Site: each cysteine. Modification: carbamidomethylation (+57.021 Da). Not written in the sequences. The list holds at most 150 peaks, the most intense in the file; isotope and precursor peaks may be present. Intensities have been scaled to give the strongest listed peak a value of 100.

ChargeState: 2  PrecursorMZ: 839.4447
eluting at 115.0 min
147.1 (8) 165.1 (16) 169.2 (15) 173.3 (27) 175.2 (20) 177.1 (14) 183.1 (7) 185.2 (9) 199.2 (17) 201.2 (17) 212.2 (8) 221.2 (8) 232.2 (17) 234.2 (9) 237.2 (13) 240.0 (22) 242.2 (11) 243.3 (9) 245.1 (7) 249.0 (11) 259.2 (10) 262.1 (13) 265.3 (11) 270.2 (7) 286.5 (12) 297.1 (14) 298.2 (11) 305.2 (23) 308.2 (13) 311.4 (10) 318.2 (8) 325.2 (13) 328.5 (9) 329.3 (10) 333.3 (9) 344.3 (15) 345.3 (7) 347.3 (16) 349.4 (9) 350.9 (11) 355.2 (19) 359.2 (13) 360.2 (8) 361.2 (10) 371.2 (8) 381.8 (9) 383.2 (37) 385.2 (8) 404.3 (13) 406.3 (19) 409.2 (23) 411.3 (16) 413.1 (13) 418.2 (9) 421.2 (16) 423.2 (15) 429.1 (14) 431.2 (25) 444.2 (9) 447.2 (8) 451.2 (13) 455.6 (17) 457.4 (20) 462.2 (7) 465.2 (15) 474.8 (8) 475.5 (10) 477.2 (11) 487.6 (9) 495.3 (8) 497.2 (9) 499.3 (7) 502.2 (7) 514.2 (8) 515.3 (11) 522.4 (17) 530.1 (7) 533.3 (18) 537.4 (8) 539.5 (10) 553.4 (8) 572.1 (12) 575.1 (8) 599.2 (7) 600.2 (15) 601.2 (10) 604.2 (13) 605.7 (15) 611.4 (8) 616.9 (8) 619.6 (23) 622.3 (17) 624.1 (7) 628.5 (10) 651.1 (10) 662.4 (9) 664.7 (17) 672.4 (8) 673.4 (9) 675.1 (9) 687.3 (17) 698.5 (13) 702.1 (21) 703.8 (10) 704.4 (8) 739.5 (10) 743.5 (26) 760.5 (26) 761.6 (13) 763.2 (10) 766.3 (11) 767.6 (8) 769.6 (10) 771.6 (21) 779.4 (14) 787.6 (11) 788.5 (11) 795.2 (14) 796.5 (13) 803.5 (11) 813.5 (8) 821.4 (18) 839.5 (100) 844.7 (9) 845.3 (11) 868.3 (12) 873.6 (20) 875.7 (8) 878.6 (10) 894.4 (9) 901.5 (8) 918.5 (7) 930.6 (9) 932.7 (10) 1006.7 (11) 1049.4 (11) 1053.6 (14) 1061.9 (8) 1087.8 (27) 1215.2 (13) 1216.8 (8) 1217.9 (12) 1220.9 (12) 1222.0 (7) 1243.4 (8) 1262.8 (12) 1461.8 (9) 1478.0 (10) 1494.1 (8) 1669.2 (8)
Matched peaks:
* 175.2 = y1
* 232.2 = y2
* 361.2 = y3
* 533.3 = y5
* 760.5 = y7
* 873.6 = y8
* 1087.8 = y10
* 1478.0 = y13
* 739.5 = y13++
* 201.2 = b2
* 918.5 = b8
* 515.3 = y5-H2O
* 183.1 = b2-H2O
* 901.5 = b8-NH3
* 173.3 = a2
* 444.2 = b4-H2O or y4-H2O
* 1216.8 = y11 or b11
* 761.6 = y7 iso1
Sequence: TVNFETILQVATEGR
Posterior probability: 99%
Elemental formula: C73H120N20O25
Precursor mass error: +0.9 ppm
Intensity explained: 14%
Bonds covered: 8 of 14
From protein: NYN domain-containing protein (DR_1578, Q9RU18)
Species: Deinococcus radiodurans

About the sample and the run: For digestion, trypsin was used. The method of fragmentation was HCD. Fragments were measured at unit resolution, so match them within 0.5 m/z.